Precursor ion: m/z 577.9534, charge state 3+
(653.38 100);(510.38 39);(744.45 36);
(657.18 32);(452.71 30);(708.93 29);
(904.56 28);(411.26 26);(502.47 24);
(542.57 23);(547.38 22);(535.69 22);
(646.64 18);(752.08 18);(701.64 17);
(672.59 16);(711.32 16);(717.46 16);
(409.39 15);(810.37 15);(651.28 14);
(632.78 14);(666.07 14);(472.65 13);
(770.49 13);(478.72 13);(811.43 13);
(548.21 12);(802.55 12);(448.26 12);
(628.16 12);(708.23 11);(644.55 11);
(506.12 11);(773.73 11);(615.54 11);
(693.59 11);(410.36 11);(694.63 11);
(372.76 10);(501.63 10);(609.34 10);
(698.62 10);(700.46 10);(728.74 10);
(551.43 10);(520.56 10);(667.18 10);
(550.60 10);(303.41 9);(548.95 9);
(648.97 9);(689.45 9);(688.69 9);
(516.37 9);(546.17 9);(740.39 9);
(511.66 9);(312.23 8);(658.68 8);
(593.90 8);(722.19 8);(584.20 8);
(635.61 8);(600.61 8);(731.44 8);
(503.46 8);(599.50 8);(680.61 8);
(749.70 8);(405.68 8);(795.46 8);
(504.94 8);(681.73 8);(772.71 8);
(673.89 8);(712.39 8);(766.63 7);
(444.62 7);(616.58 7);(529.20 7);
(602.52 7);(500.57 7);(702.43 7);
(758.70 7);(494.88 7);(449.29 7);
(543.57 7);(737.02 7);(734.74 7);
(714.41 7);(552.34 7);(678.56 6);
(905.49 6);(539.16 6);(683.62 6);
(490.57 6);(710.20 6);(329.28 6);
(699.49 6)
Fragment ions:
312.23,y2 +HR
411.26,y3 +V
510.38,y4 +V
744.45,y6 +SF
904.56,y7 +C[+57.0215]
452.71,y7(2+)
502.47,y8(2+) +V
653.38,y10(2+) +C[+71.0371]Q
717.46,y11(2+) +Q
802.55,y13(2+) +GL
711.32,b6-H2O or b12(2+)
905.49,y7 M+1
Peptide call: QGLQC[+71.0371]QVC[+57.0215]SFVVHR (prob. 75%)

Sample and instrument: Species listed for the study: Mus musculus and Rattus norvegicus. Conditions of this sample: material: brain membrane fraction; treatment: control IgG affinity purification; method: Orbitrap Elite, CID top10. Protease used: trypsin. Fragmentation technique: CID. Fragments were measured at unit resolution, so match them within 0.5 m/z.